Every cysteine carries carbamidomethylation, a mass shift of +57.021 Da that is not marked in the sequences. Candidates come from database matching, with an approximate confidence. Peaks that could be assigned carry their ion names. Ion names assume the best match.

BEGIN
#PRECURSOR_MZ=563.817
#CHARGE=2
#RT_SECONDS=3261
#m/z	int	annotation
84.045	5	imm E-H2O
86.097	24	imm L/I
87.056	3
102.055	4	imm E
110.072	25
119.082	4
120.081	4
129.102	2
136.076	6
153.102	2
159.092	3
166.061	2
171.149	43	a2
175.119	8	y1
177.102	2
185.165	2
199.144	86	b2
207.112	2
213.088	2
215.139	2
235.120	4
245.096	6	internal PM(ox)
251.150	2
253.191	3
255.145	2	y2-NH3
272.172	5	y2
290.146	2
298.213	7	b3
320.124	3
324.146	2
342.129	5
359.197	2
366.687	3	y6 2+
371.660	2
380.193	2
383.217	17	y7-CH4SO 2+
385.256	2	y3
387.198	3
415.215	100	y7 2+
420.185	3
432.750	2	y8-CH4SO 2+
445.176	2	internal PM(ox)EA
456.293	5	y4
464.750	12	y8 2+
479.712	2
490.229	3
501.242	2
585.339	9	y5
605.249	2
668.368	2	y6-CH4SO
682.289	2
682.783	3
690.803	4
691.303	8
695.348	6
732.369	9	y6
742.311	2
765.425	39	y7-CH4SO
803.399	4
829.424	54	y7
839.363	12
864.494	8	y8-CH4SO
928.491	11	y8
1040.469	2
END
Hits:
1) VVVPM(ox)EALPR, 99%
PTMs: oxidation on M5
Explained intensity: 76%
Protein match: PRC-barrel domain containing protein (EHO51_06325, A0A3G8M4W6)
Neutral mass: 1125.619 Da

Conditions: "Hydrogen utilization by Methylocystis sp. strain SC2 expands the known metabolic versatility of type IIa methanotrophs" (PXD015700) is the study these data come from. Sample from Methylocystis hydrogenophila. Proteolysis was carried out with trypsin. Spectrometer: Q Exactive.